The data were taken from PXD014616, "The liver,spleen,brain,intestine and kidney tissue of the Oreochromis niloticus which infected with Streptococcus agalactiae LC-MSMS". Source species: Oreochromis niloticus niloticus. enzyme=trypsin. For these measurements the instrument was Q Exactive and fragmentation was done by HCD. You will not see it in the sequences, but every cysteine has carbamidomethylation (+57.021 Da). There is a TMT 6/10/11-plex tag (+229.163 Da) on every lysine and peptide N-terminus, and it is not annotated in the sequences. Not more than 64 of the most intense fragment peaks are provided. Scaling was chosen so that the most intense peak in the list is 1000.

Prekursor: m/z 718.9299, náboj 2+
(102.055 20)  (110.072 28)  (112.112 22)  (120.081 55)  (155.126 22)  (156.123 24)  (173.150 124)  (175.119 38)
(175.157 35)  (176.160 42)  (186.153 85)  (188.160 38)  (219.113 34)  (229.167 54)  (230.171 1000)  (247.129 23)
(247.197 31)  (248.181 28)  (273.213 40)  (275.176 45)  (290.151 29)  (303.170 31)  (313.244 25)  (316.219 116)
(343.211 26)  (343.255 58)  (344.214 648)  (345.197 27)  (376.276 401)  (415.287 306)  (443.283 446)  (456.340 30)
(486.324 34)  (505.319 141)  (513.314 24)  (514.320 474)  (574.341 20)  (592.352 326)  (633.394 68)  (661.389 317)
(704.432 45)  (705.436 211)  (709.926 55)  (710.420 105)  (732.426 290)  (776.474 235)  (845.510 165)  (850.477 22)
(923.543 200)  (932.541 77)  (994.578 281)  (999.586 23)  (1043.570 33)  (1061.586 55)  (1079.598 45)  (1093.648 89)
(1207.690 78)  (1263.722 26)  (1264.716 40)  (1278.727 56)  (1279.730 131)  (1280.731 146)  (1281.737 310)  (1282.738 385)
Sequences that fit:
1) NVAFALSEK (0.99)
PTMs: only the fixed ones; Theoretical neutral mass: 1435.8441 Da; Precursor mass error: +0.8 ppm; Explained intensity: 74%; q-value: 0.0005; Neutral mass: 1435.845 Da; Cleavage: one end was not made by the enzyme
Ions assigned: 102.055 -> Imm-E, 120.081 -> Imm-F, 219.113 -> AF internal, 230.171 -> intact tag, 290.151 -> AFA internal, 316.219 -> a1, 344.214 -> b1, 376.276 -> y1, 415.287 -> a2, 443.283 -> b2, 486.324 -> a3, 505.319 -> y2, 514.320 -> b3, 574.341 -> y3-H2O, 592.352 -> y3, 633.394 -> a4, 661.389 -> b4, 704.432 -> a5, 705.436 -> y4, 709.926 -> precursor-H2O^2, 710.420 -> precursor-NH3^2, 732.426 -> b5, 776.474 -> y5, 845.510 -> b6, 923.543 -> y6, 932.541 -> b7, 994.578 -> y7, 1043.570 -> b8-H2O, 1061.586 -> b8, 1093.648 -> y8